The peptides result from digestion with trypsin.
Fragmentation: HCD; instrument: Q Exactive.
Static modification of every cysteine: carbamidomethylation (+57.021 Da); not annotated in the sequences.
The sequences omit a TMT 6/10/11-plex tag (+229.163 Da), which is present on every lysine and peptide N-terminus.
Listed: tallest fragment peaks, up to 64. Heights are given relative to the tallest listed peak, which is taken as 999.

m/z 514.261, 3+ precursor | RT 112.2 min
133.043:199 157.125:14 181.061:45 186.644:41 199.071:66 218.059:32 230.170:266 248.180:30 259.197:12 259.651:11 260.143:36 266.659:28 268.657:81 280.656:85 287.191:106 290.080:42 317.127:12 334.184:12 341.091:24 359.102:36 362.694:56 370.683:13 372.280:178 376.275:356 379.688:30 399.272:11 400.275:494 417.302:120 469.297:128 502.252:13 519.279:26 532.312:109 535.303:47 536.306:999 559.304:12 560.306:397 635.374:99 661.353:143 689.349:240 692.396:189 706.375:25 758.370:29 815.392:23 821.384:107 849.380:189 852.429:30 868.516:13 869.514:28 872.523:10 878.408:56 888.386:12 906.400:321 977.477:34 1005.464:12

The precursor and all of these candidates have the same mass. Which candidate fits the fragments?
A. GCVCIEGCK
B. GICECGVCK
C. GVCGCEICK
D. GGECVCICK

Answer B: GICECGVCK. For the b and y ions, the match counts are 5 for A, 13 for B, 5 for C and 5 for D.

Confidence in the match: near certain
Ions assigned: 376.275 [y1+]; 536.306 [y2+]; 268.657 [y2++]; 635.374 [y3+]; 692.396 [y4+]; 852.429 [y5+]; 287.191 [b1+]; 400.275 [b2+]; 560.306 [b3+]; 689.349 [b4+]; 849.380 [b5+]; 906.400 [b6+]; 1005.464 [b7+]; 519.279 [y2-NH3+]; 260.143 [y2-NH3++]; 888.386 [b6-H2O+]; 259.197 [a1+]; 372.280 [a2+]; 532.312 [a3+]; 661.353 [a4+]; 821.384 [a5+]; 878.408 [a6+]; 977.477 [a7+]; 218.059 [internal CG]; 290.080 [internal CE]; 317.127 [internal CGV]; 133.043 [Imm-C(cam)]; 230.170 [tag ion]